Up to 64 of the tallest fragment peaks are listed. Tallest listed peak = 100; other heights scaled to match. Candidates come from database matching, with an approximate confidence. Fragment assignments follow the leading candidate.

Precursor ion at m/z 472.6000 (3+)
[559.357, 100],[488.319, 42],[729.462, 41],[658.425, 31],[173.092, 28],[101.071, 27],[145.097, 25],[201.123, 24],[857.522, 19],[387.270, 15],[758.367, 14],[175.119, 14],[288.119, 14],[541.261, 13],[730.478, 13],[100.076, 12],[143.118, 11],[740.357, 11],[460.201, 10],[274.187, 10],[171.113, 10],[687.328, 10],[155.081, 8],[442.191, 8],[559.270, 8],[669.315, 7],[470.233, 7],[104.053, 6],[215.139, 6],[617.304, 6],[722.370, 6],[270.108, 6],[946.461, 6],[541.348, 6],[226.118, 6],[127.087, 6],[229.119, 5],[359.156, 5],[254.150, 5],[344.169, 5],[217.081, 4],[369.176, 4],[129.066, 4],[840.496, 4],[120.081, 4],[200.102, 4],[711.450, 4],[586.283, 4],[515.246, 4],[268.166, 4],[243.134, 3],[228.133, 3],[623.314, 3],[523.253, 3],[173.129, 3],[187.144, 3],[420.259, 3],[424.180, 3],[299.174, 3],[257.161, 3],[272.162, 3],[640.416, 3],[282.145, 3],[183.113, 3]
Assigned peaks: 175.119 y1 | 274.187 y2 | 387.270 y3 | 488.319 y4 | 559.357 y5 | 658.425 y6 | 729.462 y7 | 857.522 y8 | 173.092 b2 | 359.156 b4 | 460.201 b5 | 559.270 b6 | 687.328 b7 | 758.367 b8 | 257.161 y2-NH3 | 541.348 y5-H2O | 640.416 y6-H2O | 711.450 y7-H2O | 840.496 y8-NH3 | 420.259 y8-H2O++ | 155.081 b2-H2O | 226.118 b3-H2O | 442.191 b5-H2O | 541.261 b6-H2O | 669.315 b7-H2O | 740.357 b8-H2O | 145.097 a2 | 143.118 int. AV-CO | 171.113 int. AV | 173.129 int. TV-CO | 183.113 int. TV-H2O | 187.144 int. TL-CO | 200.102 int. QA | 201.123 int. TV | 215.139 int. TL | 217.081 int. DT | 228.133 int. VQ | 254.150 int. VAT-H2O | 270.108 int. TAD-H2O | 272.162 int. VAT | 288.119 int. TAD | 299.174 int. VQA | 101.071 Q immonium
Likeliest peptide: ATADTVQAVATLVR
Match confidence: 0.99
Modifications: none
Molecular formula: C60H106N18O21
Mass error: +0.1 ppm
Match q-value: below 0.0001
Observed mass: 1414.778 Da
Order not shown by the fragments: A1-T2, A3-D4

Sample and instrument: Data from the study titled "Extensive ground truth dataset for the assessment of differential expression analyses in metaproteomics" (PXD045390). Proteins were digested with trypsin. Instrument: Orbitrap Exploris 480; fragmentation: HCD.